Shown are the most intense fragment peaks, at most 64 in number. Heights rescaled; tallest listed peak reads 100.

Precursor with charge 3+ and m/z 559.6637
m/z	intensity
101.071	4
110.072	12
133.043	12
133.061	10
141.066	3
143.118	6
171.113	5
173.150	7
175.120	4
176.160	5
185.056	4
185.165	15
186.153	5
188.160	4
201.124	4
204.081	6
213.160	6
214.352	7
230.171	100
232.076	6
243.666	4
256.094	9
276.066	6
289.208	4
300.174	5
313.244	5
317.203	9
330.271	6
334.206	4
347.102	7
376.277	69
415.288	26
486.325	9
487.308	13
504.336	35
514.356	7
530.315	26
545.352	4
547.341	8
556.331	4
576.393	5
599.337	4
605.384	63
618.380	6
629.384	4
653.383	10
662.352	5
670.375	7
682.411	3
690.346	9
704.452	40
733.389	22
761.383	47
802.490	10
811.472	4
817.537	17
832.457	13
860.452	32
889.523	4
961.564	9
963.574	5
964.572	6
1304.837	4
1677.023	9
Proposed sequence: GK(tmt)DC(cam)AVIVTQK(tmt)
Certainty: 0.99
Molecular formula: C67[13C]8H131N17[15N]2O21S
Calculated monoisotopic mass: 1675.9697 Da
Precursor error: -0.2 ppm
Intensity explained: 73%
Bond coverage: 9 of 10
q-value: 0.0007
Protein: Proteasome subunit alpha type-6 (PSMA6, P60900)
Protein positions: 44-54
Precursor neutral mass: 1675.969 Da
Residues whose order the peaks leave open: G1-K2
Assigned peaks:
  101.071 Imm-Q
  133.043 Imm-C(cam)
  143.118 int AV-CO
  171.113 int AV
  185.165 int VI-CO
  201.124 int VT
  204.081 int C(cam)A-CO
  213.160 int VI
  230.171 tag ion
  232.076 int C(cam)A
  276.066 int DC(cam)
  347.102 int DC(cam)A
  376.277 y1
  415.288 b2
  486.325 y2-H2O
  487.308 y2-NH3
  504.336 y2
  530.315 b3
  605.384 y3
  662.352 a4
  690.346 b4
  704.452 y4
  733.389 a5
  761.383 b5
  817.537 y5
  832.457 a6
  860.452 b6

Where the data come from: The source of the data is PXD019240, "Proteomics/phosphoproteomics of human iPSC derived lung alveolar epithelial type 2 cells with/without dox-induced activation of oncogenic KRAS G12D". Species sampled: Homo sapiens. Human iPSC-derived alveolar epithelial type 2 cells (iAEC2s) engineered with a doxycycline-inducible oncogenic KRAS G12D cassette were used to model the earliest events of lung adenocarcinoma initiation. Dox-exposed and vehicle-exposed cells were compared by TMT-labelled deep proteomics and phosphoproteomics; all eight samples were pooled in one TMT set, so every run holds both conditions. Sample conditions: strain: iPSC line with NKX2-1 GFP and SFTPC tdTomato reporters; material: iPSC-derived alveolar epithelial type 2 cells; genotype: doxycycline-inducible KRAS G12D in AAVS1; extract: whole proteome; tmt mix: doxycycline vs vehicle. Enzymatic digestion was performed using trypsin. What were the spectra measured on? Q Exactive HF-X. Peaks come from MaxQuant's processed lists, in which most multiply charged fragments are given as 1+.